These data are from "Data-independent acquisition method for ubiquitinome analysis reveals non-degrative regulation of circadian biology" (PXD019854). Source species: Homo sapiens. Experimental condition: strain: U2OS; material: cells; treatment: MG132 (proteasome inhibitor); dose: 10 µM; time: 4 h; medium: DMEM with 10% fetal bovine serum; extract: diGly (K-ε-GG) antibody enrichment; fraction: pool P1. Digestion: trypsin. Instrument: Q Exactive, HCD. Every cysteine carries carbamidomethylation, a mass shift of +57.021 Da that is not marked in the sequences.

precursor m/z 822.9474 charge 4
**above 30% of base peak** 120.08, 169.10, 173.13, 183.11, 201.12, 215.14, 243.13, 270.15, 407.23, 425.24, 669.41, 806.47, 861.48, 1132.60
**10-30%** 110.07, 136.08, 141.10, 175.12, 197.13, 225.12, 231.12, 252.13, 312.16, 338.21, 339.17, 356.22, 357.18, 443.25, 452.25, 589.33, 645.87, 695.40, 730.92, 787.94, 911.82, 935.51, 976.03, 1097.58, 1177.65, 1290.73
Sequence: ELLSLPATSLADQDIFNAVIK(gg)EHPGLVQR - 0.99
Calculated mass: 3287.7514 Da; Share of listed intensity explained: 82%; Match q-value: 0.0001; Neutral mass: 3287.760 Da; Residues whose order the peaks leave open: E1-L2, P6-L10, A11-I15, P24-Q28
Explained peaks:
215.14	a_2+
669.41	y_6+
243.13	b_2+
425.24	b_4-H2O+
120.08	imm F
169.10	int. PA
270.15	int. PAT
183.11	int. LS-H2O
861.48	y_14++
201.12	int. LS
806.47	y_7+
1132.60	y_19++
173.13	int. LS-CO
175.12	y_1+
141.10	int. PA-CO
787.94	y_13++
338.21	b_3-H2O+
1177.65	y_9+
645.87	y_10++
225.12	b_2-H2O+
110.07	imm H
911.82	y_24+++
935.51	y_8+
443.25	b_4+
357.18	int. QDI
356.22	b_3+
1290.73	y_10+
695.40	y_11++
252.13	int. PAT-H2O
730.92	y_12++
589.33	y_9++